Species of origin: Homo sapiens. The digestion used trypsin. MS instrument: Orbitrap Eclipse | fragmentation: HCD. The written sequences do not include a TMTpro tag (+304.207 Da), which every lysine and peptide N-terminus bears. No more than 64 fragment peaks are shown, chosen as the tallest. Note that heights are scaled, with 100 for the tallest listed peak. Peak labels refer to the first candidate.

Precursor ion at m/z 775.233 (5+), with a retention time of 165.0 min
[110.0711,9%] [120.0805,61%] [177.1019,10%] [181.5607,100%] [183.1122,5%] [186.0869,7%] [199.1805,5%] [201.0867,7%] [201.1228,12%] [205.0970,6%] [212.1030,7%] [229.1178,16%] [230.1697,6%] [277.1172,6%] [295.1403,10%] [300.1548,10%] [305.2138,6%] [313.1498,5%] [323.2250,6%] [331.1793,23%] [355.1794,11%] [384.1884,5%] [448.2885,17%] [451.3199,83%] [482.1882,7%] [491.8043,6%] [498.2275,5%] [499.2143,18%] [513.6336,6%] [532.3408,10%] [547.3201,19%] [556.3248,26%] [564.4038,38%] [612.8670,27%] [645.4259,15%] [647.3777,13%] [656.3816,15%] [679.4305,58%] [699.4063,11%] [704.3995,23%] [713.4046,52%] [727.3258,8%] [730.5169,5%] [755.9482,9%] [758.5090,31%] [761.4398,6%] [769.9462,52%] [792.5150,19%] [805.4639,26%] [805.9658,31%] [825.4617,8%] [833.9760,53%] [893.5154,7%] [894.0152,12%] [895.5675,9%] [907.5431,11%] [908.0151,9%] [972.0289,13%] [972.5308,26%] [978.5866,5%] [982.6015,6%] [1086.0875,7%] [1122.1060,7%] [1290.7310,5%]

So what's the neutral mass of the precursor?
From (m/z − 1.00728) × 5 we get 3871.129 Da.

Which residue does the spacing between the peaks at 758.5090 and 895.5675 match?
Gap: 137.0585 | Match: histidine (H) | Residue mass: 137.0589

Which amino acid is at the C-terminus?
Lysine, K.

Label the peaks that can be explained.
[(110.0711, "imm. H"), (120.0805, "imm. F"), (177.1019, "GF-CO internal"), (183.1122, "IS-H2O internal"), (186.0869, "NA internal"), (201.0867, "EA internal"), (201.1228, "IS internal"), (205.0970, "GF internal"), (212.1030, "NP internal"), (229.1178, "EV internal"), (277.1172, "FE internal"), (295.1403, "NPT-H2O internal"), (300.1548, "VEA internal"), (305.2138, "cleaved tag"), (313.1498, "NPT internal"), (384.1884, "PTNA internal"), (448.2885, "b5²⁺"), (451.3199, "y1"), (491.8043, "b6²⁺"), (499.2143, "PTNAD internal"), (532.3408, "b2"), (547.3201, "b7-H2O²⁺"), (556.3248, "b7²⁺"), (564.4038, "y2"), (612.8670, "b8²⁺"), (645.4259, "b3"), (647.3777, "b9-H2O²⁺"), (656.3816, "b9²⁺"), (679.4305, "y3"), (704.3995, "b10-H2O²⁺"), (713.4046, "b10²⁺"), (730.5169, "a4"), (758.5090, "b4"), (761.4398, "b11-NH3²⁺"), (769.9462, "b11²⁺"), (792.5150, "y4"), (805.4639, "b12²⁺"), (805.9658, "b12²⁺ M+1"), (825.4617, "b13-NH3²⁺"), (833.9760, "b13²⁺"), (895.5675, "b5"), (907.5431, "y5"), (972.0289, "b15²⁺"), (972.5308, "b15²⁺ M+1"), (978.5866, "y6"), (982.6015, "b6"), (1086.0875, "b17²⁺"), (1290.7310, "y9")]

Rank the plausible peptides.
LNLIHSEISNLAGFEVEAIINPTNADIDLK
P(correct): 99%

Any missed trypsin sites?
It has none.

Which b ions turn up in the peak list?
b2, b3, b4, b5, b6, b7, b8, b9, b10, b11, b12, b13, b15 and b17.

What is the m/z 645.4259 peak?
What appears at m/z 645.4259 is b3, namely the first 3 residues (LNL), charge 1+.